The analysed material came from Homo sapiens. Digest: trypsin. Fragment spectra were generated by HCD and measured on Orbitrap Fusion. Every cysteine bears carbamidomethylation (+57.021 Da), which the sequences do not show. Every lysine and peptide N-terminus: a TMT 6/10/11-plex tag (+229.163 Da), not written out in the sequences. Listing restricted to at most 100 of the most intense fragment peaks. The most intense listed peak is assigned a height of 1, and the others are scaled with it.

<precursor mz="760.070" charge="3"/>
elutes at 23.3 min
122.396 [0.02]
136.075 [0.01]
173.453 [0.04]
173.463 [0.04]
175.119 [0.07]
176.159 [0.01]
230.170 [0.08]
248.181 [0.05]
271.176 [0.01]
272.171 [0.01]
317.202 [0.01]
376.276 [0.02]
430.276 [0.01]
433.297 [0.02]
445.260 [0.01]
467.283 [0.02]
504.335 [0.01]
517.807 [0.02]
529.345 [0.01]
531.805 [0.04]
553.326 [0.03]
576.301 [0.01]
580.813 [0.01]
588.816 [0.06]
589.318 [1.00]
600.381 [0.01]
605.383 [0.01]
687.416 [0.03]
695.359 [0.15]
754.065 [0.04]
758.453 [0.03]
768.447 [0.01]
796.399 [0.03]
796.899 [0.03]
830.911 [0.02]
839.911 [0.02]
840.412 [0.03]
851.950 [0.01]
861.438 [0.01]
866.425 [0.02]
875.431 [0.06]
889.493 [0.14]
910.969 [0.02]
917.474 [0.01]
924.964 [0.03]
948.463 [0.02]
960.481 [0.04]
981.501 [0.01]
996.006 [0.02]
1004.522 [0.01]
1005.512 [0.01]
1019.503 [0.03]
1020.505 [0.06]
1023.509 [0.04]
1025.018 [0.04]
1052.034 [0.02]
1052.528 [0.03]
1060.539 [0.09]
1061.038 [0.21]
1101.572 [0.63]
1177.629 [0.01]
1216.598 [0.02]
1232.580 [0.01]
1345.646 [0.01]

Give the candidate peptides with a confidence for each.
SQMKEDPDMASAVAAIR
How sure: 99%
Close rivals: none

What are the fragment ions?
* 589.318 = b6^2
* 1101.572 = y11
* 695.359 = b8^2
* 889.493 = y9
* 230.170 = intact tag
* 175.119 = y1
* 875.431 = b12^2
* 531.805 = b5^2
* 754.065 = parent-H2O^3
* 960.481 = b14^2
* 758.453 = y8
* 924.964 = b13^2
* 840.412 = b11^2 isotope
* 687.416 = y7
* 796.899 = b10^2 isotope
* 796.399 = b10^2
* 839.911 = b11^2
* 866.425 = b12-H2O^2
* 996.006 = b15^2
* 830.911 = b11-H2O^2
* 467.283 = b4^2
* 1216.598 = y12
* 600.381 = y6
* 1004.522 = y10
* 317.202 = b1
* 445.260 = b2
* 851.950 = y14^2
* 1177.629 = b6
* 576.301 = b3
* 430.276 = y4
* 981.501 = y16^2
* 1345.646 = y13
* 529.345 = y5
* 917.474 = y15^2
* 271.176 = y2-NH3

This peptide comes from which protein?
Translation initiation factor eIF2B subunit alpha (EIF2B1, Q14232), residues 12 to 28.

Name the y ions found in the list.
y1, y4, y5, y6, y7, y8, y9, y10, y11, y12, y13, y14, y15 and y16.